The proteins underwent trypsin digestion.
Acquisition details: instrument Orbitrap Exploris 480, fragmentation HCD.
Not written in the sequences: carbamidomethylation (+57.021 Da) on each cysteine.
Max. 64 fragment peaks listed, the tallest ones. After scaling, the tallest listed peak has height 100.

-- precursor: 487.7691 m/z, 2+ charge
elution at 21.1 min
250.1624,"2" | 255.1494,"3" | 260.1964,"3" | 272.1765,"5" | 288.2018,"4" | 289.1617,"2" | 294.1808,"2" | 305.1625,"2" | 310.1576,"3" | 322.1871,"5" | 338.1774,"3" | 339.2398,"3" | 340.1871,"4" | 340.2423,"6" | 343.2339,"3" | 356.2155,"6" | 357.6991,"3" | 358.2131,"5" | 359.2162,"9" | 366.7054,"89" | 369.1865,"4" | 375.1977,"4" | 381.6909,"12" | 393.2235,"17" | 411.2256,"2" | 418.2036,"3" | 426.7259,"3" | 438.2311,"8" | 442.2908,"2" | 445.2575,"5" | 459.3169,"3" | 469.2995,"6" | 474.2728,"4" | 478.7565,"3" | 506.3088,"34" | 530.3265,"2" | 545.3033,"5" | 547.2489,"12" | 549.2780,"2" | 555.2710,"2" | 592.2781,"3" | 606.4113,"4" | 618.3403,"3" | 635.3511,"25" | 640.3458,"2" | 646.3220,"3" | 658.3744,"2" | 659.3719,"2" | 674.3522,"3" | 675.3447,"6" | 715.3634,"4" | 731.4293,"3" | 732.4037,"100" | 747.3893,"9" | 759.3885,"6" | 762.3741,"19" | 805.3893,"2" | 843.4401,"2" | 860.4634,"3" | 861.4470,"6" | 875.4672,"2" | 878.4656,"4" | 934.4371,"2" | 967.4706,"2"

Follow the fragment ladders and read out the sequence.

Precursor m/z = 487.7691, charge = 2+, neutral mass = 973.524 Da.

With water plus a proton (19.018) as the starting point, the y ladder from the C-terminus reads:
y2 322.1871: +303.1693 = a gap (could be F + R, in either order)
y3 393.2235: +71.0364 = A
y4 506.3088: +113.0853 = L/I
y5 635.3511: +129.0423 = E
y6 732.4037: +97.0526 = P
y7 861.4470: +129.0433 = E
What remains between the final y ion and the whole peptide (MH+)? 113.08 = L/I

What the steps support is LEPELA{303.1693}; they leave the rest open. Leu and Ile weigh the same, so both are written L.

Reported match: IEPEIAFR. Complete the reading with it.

FR weighs 303.170, for the gap of 303.1693.
Peptide mass: 973.523 Da (calculated).

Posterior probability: 0.99
Ion assignments: 322.1871 is y2; 393.2235 is y3; 506.3088 is y4; 635.3511 is y5; 732.4037 is y6; 366.7054 is y6^2+; 861.4470 is y7; 340.1871 is b3; 305.1625 is y2-NH3; 357.6991 is y6-H2O^2+; 843.4401 is y7-H2O; 411.2256 is PEIA internal